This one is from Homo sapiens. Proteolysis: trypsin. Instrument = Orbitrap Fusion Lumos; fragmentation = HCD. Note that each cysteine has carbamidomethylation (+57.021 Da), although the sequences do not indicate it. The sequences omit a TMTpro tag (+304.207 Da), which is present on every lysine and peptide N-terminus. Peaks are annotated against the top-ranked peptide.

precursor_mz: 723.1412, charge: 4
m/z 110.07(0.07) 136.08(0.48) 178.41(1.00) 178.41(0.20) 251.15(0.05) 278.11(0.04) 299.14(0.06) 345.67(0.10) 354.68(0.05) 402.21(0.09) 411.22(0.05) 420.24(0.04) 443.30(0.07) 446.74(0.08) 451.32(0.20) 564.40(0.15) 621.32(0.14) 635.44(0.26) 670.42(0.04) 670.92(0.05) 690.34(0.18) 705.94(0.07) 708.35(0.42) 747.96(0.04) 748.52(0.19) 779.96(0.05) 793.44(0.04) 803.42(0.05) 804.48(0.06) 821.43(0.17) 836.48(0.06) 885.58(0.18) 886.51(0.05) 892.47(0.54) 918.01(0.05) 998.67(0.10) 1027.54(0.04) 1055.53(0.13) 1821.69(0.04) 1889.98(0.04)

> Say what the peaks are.
110.07  H immonium
136.08  Y immonium
251.15  internal IH
278.11  internal YN
420.24  b1
443.30  y5^2+
451.32  y1
564.40  y2
621.32  b3
635.44  y3
670.42  y10^2+
670.92  y10^2+ 13C
690.34  b4-H2O
705.94  y11^2+
708.35  b4
748.52  y4
793.44  a5
803.42  b5-H2O
804.48  y13-CH4SO^2+
821.43  b5
836.48  y13^2+
885.58  y5
892.47  b6
918.01  y14^2+
998.67  y6
1027.54  a7
1055.53  b7

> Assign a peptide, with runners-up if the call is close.
* DSNSLAYYNM[Oxidation]ANGAVIHLALK, probability 0.99

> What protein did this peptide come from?
Splicing factor 3A subunit 1 (SF3A1, Q15459), residues 766 to 786.

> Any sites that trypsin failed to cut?
No site was missed.

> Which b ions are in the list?
b1, b3, b4, b5, b6 and b7.